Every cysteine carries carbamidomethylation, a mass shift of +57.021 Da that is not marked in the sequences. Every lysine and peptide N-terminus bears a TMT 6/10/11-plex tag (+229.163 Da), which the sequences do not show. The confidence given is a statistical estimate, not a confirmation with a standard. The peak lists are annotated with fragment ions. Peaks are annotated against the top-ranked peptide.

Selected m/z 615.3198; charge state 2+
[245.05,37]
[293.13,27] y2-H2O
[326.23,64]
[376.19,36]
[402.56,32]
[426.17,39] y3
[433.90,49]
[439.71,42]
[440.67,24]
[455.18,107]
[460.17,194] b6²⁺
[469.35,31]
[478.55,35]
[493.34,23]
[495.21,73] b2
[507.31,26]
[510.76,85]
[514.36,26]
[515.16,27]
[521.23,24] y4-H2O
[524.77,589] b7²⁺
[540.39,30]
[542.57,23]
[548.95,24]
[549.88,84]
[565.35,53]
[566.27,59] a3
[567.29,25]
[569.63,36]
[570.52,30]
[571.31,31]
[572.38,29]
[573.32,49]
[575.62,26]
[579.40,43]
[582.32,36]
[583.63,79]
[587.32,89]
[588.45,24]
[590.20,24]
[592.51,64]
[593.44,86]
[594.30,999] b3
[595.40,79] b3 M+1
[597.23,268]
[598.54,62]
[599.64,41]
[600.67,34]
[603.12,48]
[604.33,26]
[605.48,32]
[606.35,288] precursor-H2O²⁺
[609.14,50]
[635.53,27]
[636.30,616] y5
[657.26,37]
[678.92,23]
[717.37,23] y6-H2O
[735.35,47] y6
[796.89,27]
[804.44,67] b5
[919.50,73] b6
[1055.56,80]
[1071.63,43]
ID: QHVPLDEY
Match probability: 0.95
Competing matches: none
Calculated monoisotopic mass: 1228.6291 Da
Precursor mass error: -3.3 ppm
Matched intensity: 58%
Bond coverage: 5 of 7
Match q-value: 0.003
Source protein: Isoamyl acetate-hydrolyzing esterase 1 homolog (Iah1, Q711G3)
Taxon: Rattus norvegicus
Measured neutral mass: 1228.625 Da
Peptide ends: one end was not made by the enzyme

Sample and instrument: Sample source (organism): Rattus norvegicus. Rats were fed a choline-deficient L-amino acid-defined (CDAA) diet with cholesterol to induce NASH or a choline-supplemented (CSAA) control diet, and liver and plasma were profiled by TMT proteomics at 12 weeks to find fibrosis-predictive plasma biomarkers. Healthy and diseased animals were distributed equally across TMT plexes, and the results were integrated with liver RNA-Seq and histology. Digestion was done with trypsin. Recorded with CID fragmentation (instrument: Orbitrap Fusion Lumos). Fragment m/z values are accurate only to about 0.5.